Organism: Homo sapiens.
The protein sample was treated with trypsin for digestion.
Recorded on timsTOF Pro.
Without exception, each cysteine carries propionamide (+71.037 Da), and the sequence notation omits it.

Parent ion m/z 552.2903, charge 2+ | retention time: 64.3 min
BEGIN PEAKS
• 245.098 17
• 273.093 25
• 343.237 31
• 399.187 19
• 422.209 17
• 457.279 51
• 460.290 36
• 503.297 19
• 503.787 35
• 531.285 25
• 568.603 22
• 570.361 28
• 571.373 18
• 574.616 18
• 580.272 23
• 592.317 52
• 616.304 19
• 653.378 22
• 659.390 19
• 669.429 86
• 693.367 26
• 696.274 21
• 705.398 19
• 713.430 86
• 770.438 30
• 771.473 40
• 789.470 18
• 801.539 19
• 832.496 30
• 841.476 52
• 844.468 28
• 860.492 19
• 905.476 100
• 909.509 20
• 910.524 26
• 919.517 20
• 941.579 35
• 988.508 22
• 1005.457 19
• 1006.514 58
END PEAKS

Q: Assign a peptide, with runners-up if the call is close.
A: PTAEIAVM[Oxidation]GAK 99%

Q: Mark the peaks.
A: 399.19 (b4), 422.21 (y4), 457.28 (y5-CH4SO), 592.32 (y6), 705.40 (y7), 770.44 (y8-CH4SO), 841.48 (y9-CH4SO), 905.48 (y9), 988.51 (y10-H2O), 1006.51 (y10)